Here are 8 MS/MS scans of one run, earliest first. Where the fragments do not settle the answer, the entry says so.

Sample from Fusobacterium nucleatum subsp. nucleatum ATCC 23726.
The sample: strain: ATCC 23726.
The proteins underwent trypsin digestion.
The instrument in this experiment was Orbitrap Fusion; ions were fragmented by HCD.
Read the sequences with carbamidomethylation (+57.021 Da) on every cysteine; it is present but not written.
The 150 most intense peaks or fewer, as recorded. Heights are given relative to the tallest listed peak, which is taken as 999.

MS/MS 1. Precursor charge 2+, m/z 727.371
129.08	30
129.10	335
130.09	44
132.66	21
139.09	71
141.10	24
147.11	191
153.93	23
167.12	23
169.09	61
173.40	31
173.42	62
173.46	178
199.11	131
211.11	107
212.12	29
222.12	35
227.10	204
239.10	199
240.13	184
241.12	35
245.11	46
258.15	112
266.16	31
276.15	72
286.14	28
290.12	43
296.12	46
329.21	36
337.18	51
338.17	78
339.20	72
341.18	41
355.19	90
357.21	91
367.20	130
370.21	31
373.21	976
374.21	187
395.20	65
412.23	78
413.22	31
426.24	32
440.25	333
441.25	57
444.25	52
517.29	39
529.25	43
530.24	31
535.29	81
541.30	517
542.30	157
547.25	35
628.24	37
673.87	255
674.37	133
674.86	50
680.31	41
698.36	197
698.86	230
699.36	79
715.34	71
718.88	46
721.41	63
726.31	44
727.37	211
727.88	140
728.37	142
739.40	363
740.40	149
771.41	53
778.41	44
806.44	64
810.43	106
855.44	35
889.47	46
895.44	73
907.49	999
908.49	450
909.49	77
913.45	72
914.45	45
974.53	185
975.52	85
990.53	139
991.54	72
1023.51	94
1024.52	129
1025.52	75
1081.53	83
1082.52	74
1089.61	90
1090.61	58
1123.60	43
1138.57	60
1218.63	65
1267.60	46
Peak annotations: nothing assigned
Best hit: unassigned

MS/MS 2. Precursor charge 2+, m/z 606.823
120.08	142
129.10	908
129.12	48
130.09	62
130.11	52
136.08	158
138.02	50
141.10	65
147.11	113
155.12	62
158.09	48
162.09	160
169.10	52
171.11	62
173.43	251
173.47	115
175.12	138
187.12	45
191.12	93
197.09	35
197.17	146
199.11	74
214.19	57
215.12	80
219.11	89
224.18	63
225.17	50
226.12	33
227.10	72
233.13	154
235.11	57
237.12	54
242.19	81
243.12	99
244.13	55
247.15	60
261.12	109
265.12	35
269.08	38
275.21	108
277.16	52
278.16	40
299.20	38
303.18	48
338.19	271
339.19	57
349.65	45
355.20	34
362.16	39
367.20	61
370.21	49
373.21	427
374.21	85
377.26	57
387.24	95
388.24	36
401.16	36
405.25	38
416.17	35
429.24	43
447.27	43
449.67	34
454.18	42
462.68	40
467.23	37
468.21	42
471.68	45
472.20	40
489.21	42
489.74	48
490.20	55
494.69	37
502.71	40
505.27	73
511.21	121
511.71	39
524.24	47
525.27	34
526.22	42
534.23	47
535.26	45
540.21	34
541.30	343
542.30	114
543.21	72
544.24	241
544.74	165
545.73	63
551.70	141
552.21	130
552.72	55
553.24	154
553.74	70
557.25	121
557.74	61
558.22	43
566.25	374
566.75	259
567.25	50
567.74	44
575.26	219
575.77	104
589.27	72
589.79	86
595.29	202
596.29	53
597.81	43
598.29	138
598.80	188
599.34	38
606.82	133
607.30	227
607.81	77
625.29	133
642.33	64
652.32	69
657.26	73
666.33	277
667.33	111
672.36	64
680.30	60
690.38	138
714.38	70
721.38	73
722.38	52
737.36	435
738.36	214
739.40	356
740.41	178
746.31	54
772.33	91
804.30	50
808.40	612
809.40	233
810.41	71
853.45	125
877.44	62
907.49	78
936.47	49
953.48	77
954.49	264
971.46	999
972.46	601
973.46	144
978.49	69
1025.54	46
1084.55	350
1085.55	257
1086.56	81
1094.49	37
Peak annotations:
- 136.08: Imm-Y
- 158.09: y1-NH3
- 175.12: y1
- 214.19: a2
- 224.18: b2-H2O
- 242.19: b2
- 338.19: y2
- 339.19: y2 iso1
- 387.24: b3-H2O
- 405.25: b3
- 467.23: y3
- 595.29: y5
- 596.29: y5 iso1
- 606.82: precursor^2+
- 666.33: y6
- 667.33: y6 iso1
- 737.36: y7
- 738.36: y7 iso1
- 808.40: y8
- 809.40: y8 iso1
- 971.46: y9
- 972.46: y9 iso1
- 973.46: y9 iso2
- 1084.55: y10
- 1085.55: y10 iso1
- 1086.56: y10 iso2
Best hit: KLYAAAGAEYR
Conf.: firm

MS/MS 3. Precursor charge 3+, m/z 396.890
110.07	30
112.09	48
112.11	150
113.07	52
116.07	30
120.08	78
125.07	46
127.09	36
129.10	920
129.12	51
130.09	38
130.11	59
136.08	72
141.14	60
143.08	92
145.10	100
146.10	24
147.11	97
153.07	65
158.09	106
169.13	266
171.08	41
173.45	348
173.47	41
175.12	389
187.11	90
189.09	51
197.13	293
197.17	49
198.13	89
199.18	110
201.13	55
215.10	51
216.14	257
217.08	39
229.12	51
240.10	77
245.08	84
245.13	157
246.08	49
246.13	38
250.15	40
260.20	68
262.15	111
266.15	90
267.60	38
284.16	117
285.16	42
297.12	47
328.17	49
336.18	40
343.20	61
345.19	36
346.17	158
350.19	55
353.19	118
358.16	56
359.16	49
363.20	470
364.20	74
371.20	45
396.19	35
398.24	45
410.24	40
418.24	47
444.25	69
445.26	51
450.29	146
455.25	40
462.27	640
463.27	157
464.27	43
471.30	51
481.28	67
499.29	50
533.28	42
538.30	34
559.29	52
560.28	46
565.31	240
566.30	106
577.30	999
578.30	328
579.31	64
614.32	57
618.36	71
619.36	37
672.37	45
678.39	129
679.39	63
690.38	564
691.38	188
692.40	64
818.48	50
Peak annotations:
- 112.09: Imm-R-NH3
- 112.11: a1
- 158.09: y1-NH3
- 169.13: a2
- 175.12: y1
- 187.11: internal DV-CO
- 189.09: internal TS
- 197.13: b2
- 201.13: internal VT
- 215.10: internal DV
- 216.14: internal SK
- 229.12: internal ID
- 245.13: y2-NH3
- 246.13: y2-NH3 iso1
- 250.15: b5^2+
- 262.15: y2
- 266.15: b3-H2O
- 284.16: b3
- 343.20: a4
- 345.19: y3-H2O
- 346.17: y3-NH3
- 353.19: b4-H2O
- 363.20: y3
- 371.20: b4
- 444.25: internal SKID
- 462.27: y4
- 463.27: y4 iso1
- 464.27: y4 iso2
- 481.28: b5-H2O
- 499.29: b5
- 559.29: y5-H2O
- 560.28: y5-NH3
- 577.30: y5
- 578.30: y5 iso1
- 579.31: y5 iso2
- 672.37: y6-H2O
- 690.38: y6
- 691.38: y6 iso1
- 818.48: y7
Best hit: (+26.02)-LGSSKIDVTSR
Conf.: good

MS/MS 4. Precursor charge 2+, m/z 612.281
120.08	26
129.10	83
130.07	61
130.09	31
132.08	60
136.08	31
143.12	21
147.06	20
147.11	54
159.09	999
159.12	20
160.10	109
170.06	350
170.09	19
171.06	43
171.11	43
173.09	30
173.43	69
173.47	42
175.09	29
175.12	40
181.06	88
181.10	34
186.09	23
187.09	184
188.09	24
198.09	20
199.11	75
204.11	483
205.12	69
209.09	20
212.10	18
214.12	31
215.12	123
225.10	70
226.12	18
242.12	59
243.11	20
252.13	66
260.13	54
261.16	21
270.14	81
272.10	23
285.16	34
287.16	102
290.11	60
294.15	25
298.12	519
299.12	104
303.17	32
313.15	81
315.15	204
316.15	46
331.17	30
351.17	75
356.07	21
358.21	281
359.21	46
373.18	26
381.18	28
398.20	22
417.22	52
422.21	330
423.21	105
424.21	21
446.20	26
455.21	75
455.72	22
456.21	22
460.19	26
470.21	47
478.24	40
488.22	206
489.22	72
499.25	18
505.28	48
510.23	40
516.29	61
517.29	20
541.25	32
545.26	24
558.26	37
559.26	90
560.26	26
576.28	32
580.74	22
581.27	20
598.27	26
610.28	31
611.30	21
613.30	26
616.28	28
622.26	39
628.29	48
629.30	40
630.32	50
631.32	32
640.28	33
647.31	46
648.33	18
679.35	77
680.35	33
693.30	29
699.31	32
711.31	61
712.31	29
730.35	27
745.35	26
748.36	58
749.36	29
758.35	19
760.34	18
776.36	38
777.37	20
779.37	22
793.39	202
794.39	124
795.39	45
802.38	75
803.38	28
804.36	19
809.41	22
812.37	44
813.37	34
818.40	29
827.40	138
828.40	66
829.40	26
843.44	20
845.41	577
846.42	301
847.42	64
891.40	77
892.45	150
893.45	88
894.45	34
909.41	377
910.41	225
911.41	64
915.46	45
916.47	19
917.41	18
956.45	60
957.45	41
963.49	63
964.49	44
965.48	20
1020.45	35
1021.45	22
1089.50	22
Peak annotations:
- 129.10: y1-H2O
- 130.09: y1-NH3
- 147.11: y1
- 159.09: Imm-W
- 160.10: Imm-W iso1
- 294.15: y2
- 298.12: b2-NH3
- 299.12: b2-NH3 iso1
- 315.15: b2
- 316.15: b2 iso1
- 351.17: y3
- 358.21: y4-CH4SO
- 359.21: y4-CH4SO iso1
- 422.21: y4
- 423.21: y8-CH4SO^2+
- 446.20: y8-H2O^2+
- 455.21: y8^2+
- 455.72: y8^2+ iso1
- 488.22: internal PTAW(+31.99)
- 489.22: internal PTAW(+31.99) iso1
- 510.23: y9-H2O^2+
- 559.26: internal PTAW(+31.99)A
- 560.26: internal PTAW(+31.99)A iso1
- 576.28: y5-CH4SO
- 640.28: y5
- 711.31: y6
- 712.31: y6 iso1
- 748.36: y7-CH4SO
- 749.36: y7-CH4SO iso1
- 812.37: y7
- 813.37: y7 iso1
- 845.41: y8-CH4SO
- 846.42: y8-CH4SO iso1
- 847.42: y8-CH4SO iso2
- 891.40: y8-H2O
- 909.41: y8
- 910.41: y8 iso1
- 911.41: y8 iso2
- 1020.45: y9-NH3
- 1021.45: y9-NH3 iso1
Best hit: WQPTAW(+31.99)AGM(+15.99)K
Conf.: good

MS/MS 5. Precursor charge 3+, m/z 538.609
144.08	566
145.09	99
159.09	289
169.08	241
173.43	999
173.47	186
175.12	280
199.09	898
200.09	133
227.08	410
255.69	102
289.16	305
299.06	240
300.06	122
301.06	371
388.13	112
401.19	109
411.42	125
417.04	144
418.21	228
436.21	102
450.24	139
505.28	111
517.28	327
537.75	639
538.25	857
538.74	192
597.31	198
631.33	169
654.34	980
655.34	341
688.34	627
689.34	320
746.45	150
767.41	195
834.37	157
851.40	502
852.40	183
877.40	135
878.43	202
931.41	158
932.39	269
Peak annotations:
- 159.09: Imm-W
- 175.12: y1
- 450.24: y4
- 597.31: y5
- 654.34: y6
- 655.34: y6 iso1
- 767.41: y7
Best hit: QSKN(+0.98)TTWIGFGAFR
Conf.: fair
Lower-ranked matches: Q(+0.98)SKNTTWIGFGAFR - speculative

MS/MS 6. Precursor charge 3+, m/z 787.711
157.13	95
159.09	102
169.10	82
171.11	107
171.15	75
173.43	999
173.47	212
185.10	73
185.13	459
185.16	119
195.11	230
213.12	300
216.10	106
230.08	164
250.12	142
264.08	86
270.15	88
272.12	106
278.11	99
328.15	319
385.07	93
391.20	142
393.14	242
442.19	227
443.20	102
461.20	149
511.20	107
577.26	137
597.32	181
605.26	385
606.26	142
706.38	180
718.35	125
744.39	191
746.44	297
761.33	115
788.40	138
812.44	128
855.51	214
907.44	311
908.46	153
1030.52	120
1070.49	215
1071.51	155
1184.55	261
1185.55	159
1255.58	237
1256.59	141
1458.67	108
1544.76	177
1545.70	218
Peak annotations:
- 185.13: a2
- 195.11: b2-H2O
- 213.12: b2
- 328.15: b3
- 391.20: internal NYL
- 393.14: internal DNY
- 442.19: b4
- 443.20: b4 iso1
- 597.32: y5
- 605.26: b5
- 718.35: b6
- 744.39: y6
- 907.44: y7
- 1070.49: y8
- 1184.55: y9
- 1185.55: y9 iso1
- 1255.58: y10
- 1256.59: y10 iso1
Best hit: (+42.01)-VADNYLVSTTANYYFNHQAK
Conf.: good

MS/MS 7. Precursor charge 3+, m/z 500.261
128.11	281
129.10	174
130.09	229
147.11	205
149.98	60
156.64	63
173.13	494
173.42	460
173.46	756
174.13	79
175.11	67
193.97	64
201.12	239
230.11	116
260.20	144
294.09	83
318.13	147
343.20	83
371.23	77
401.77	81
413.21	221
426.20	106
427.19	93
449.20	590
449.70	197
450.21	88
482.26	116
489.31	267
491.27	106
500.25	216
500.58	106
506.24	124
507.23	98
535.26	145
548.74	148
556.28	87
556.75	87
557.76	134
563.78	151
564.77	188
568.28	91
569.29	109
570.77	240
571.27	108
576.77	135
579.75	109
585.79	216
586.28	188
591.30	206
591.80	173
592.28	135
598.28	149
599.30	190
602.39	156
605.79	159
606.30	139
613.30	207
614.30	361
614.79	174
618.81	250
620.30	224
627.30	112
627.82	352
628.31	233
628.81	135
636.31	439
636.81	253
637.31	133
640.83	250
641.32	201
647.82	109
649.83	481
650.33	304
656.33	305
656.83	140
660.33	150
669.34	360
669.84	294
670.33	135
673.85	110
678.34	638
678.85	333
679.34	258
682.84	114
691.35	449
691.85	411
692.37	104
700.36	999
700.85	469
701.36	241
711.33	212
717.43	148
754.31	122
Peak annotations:
- 129.10: y1-H2O
- 130.09: y1-NH3
- 147.11: y1
- 173.13: a2
- 174.13: a2 iso1
- 201.12: b2
- 260.20: y2
- 318.13: internal TSE
- 343.20: internal ITQ
- 371.23: y3-NH3
- 482.26: y8-H2O^2+
- 489.31: y4
- 491.27: y8^2+
- 599.30: y10^2+
- 602.39: y5
- 640.83: y11-H2O^2+
- 641.32: y11-NH3^2+
- 649.83: y11^2+
- 650.33: y11^2+ iso1
- 691.35: y12-H2O^2+
- 691.85: y12-H2O^2+ iso1
- 700.36: y12^2+
Best hit: VTTSELLDITQLK with a calcium ion in place of two protons (+37.947 Da); the site is not settled
Conf.: good

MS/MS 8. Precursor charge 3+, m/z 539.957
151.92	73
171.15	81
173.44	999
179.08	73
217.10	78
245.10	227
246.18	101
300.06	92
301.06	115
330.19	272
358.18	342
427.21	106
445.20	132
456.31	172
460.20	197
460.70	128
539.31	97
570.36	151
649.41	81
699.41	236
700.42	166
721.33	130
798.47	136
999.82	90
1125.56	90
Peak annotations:
- 217.10: a2
- 245.10: b2
- 246.18: y2
- 330.19: a3
- 358.18: b3
- 445.20: b4
- 456.31: y4
- 570.36: y5
- 699.41: y6
- 721.33: b6
- 798.47: y7
Best hit: (+26.02)-M(+15.99)ALSFEVVENPIVK
Conf.: good